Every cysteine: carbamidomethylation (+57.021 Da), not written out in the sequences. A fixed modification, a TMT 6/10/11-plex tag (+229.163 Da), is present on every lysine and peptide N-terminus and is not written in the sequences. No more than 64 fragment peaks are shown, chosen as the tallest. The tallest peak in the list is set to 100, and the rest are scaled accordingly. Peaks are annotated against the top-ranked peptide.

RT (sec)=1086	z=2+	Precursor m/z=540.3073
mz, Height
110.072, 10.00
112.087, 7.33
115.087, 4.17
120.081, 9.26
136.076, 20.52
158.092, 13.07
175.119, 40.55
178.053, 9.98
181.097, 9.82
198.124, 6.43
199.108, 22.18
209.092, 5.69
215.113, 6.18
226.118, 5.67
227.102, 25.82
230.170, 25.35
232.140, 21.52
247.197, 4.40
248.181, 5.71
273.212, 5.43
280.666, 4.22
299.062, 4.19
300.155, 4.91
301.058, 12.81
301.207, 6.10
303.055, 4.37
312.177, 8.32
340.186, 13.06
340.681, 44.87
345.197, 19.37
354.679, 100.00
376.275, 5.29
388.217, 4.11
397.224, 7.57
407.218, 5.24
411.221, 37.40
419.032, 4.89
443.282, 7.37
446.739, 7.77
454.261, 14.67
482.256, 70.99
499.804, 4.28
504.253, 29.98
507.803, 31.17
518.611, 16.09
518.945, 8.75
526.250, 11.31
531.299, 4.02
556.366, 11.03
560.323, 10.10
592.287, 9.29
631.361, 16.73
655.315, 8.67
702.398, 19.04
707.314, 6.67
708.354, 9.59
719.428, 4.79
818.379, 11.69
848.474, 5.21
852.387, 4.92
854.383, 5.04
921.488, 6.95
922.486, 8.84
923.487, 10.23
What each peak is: 175.119 [y1 +R], 232.140 [y2 +G], 301.207 [b1 +A], 443.282 [b3 +AA], 556.366 [b4 +I], 719.428 [b5 +Y], 848.474 [b6 +E], 158.092 [y1-NH3], 215.113 [y2-NH3], 273.212 [a1], 531.299 [precursor-H2O^2], 112.087 [imm R-NH3], 136.076 [imm Y], 230.170 [intact tag]
Possible identities:
#1 AAAIYEGR (prob. 99%)
Modifications: only the fixed ones
Formula: C45[13C]4H79N12[15N]O14
Theoretical neutral mass: 1078.5974 Da
Precursor mass error: +2.5 ppm
Bonds covered: 6 of 7
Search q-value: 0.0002
Protein: Argininosuccinate synthase (argG, A0A6P1ZFM9)
Protein's organism: Oceanidesulfovibrio marinus
Measured neutral mass: 1078.600 Da

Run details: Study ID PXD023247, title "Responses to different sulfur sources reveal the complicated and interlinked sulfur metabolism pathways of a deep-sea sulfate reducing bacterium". Sample source (organism): Oceanidesulfovibrio marinus. Sample details: run type: fraction series; strain: CS1; material: cells. The peptides result from digestion with trypsin. Spectra were recorded on Q Exactive Plus using HCD fragmentation.